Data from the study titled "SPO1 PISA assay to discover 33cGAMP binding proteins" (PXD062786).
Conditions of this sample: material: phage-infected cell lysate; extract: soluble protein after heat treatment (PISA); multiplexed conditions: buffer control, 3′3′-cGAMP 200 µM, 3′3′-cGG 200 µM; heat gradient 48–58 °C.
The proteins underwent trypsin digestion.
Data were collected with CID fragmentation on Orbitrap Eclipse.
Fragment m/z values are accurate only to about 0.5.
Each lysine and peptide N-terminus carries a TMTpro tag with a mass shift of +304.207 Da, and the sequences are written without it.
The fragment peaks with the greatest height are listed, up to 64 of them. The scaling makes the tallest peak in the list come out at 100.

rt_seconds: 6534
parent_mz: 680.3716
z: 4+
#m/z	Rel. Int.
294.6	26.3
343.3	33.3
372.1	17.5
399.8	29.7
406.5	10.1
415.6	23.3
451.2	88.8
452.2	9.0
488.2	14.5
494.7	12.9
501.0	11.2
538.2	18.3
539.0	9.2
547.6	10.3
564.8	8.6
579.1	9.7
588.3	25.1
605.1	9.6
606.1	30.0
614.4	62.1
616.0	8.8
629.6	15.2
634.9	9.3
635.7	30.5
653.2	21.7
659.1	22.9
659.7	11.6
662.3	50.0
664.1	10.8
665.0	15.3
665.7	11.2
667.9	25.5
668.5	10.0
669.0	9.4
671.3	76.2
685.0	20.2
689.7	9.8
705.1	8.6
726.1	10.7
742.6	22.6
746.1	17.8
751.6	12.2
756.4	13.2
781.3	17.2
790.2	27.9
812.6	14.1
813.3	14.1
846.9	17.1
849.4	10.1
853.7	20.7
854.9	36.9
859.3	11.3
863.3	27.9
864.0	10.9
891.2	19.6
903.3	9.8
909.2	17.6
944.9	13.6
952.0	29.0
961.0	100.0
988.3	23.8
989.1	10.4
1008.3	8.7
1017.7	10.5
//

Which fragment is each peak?
  451.2 y1 +K
  588.3 y2 +H
  343.3 y3(2+) +P
  399.8 y4(2+) +L
  863.3 y12(2+)
  944.9 y13(2+) +Y
  606.1 b3 +TTV
  372.1 b4(2+) +H
  415.6 b5(2+) +S
  662.3 b9(2+)
  790.2 b11(2+) +QQ
  846.9 b12(2+) +I
  903.3 b13(2+) +L
  961.0 b14(2+) +D
  1017.7 b15(2+) +L
  781.3 y4-17 or b11-18(2+)
  452.2 y1 M+1

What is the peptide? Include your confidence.
TTVHSYTNDQQILDLPHK, 0.99

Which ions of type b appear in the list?
b3, b4, b5, b9, b11, b12, b13, b14 and b15.

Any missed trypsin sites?
Missed cleavages: none.